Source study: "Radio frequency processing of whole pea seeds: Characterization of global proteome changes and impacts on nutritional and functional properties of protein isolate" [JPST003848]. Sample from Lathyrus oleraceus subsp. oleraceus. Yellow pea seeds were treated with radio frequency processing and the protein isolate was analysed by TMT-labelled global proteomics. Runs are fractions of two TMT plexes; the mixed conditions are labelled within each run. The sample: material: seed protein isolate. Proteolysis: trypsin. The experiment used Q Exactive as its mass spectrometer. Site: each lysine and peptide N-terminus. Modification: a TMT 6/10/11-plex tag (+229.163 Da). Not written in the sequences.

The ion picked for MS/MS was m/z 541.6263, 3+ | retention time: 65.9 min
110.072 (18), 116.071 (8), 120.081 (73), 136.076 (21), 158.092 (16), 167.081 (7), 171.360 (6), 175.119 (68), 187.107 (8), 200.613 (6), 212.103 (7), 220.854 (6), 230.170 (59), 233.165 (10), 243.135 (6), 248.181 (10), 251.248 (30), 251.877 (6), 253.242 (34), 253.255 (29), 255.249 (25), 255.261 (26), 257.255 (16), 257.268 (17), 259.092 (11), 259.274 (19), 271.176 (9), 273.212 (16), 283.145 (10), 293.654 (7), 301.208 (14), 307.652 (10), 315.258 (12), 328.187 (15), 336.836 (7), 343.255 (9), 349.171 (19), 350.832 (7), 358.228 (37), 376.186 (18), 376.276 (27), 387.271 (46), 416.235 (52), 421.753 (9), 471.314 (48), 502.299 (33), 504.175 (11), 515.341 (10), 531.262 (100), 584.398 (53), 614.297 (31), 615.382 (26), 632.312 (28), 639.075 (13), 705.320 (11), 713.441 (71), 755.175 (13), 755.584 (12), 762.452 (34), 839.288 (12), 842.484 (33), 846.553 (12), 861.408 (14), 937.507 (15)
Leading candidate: ADDTTQFLDVIR
Probability: 99%
Could also be: n/a
Calculated mass: 1621.8514 Da; Mass error: +3.5 ppm; Matched intensity: 45%; Precursor neutral mass: 1621.857 Da
Annotation: 120.081 (imm F), 158.092 (y1-NH3), 175.119 (y1), 230.170 (cleaved tag), 271.176 (y2-NH3), 273.212 (a1), 301.208 (b1), 328.187 (int LDV), 376.186 (int FLD), 387.271 (y3), 416.235 (b2), 502.299 (y4), 531.262 (b3), 614.297 (b4-H2O), 615.382 (y5), 632.312 (b4), 762.452 (y6), 861.408 (b6)